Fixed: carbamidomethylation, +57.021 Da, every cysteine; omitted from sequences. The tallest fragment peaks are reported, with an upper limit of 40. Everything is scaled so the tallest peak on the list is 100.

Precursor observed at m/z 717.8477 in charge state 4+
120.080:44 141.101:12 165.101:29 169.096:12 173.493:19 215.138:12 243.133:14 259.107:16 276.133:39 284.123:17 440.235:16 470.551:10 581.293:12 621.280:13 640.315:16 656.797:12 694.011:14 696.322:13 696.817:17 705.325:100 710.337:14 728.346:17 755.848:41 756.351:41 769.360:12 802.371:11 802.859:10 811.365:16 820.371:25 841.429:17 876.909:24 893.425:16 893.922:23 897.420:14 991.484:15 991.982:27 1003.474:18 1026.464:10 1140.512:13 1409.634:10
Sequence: FQPGETLTEILETPATNEQEAEHQR (confidence 0.99)
Modified residues: none; Bond coverage: 14 of 24; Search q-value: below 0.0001; Organism: Mus musculus; Measured neutral mass: 2867.362 Da; Stretches of unproven order: F1-Q2, P3-E9, A21-E22, H23-R25
Marked peaks: imm F at 120.080, int(PA-CO) at 141.101, int(PA) at 169.096, int(TL) at 215.138, int(EI) at 243.133, b2-NH3 at 259.107, b2 at 276.133, int(PGE) at 284.123, y3 at 440.235, y12+++ at 470.551, y10++ at 621.280, y5 at 640.315, y11++ at 656.797, y12-H2O++ at 696.322, y12-NH3++ at 696.817, y12++ at 705.325, y13++ at 755.848, b7-NH3 at 756.351, y6 at 769.360, y14-H2O++ at 811.365, y14++ at 820.371, y15++ at 876.909, y7 at 897.420, b9 at 1003.474, y8 at 1026.464, y9 at 1140.512, y12 at 1409.634

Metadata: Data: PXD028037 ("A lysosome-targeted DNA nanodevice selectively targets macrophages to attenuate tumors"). Source organism: Mus musculus. Enzymatic digestion was performed using trypsin. Fragmentation was carried out by HCD, with Orbitrap Fusion Lumos as the instrument.